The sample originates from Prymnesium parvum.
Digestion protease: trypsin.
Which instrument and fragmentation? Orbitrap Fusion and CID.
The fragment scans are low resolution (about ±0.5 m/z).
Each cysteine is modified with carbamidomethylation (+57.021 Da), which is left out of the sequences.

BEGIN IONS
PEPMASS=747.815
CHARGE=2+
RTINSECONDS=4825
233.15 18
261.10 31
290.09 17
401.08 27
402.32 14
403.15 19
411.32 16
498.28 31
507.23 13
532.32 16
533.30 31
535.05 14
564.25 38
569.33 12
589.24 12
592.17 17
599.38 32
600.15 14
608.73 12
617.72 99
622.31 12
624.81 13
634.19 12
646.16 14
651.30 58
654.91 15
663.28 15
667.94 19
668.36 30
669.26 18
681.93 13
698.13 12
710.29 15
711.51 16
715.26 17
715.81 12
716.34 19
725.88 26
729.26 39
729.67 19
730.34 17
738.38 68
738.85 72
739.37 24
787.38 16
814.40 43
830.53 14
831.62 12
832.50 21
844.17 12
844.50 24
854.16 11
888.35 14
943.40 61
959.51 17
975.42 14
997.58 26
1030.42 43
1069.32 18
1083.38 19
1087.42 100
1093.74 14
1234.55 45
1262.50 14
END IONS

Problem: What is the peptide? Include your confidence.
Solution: FLFGSEYSNCDR
How sure: 0.99

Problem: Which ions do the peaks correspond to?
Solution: 1087.42 [y9] | 617.72 [y10++] | 738.85 [prec-H2O++] | 943.40 [y7] | 651.30 [y5] | 1234.55 [y10] | 1030.42 [y8] | 814.40 [y6] | 564.25 [y4] | 261.10 [b2] | 844.50 [b7] | 233.15 [a2] | 290.09 [y2] | 663.28 [b6-H2O]

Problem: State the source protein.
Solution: Nucleotide-diphospho-sugar transferase domain-containing protein (AB1Y20_023121, A0AB34JFB2), residues 185 to 196.

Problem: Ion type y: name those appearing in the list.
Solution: y2, y4, y5, y6, y7, y8, y9 and y10.

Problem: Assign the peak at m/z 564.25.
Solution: That peak, m/z 564.25, is y4: the last 4 residues (NCDR), charge 1+.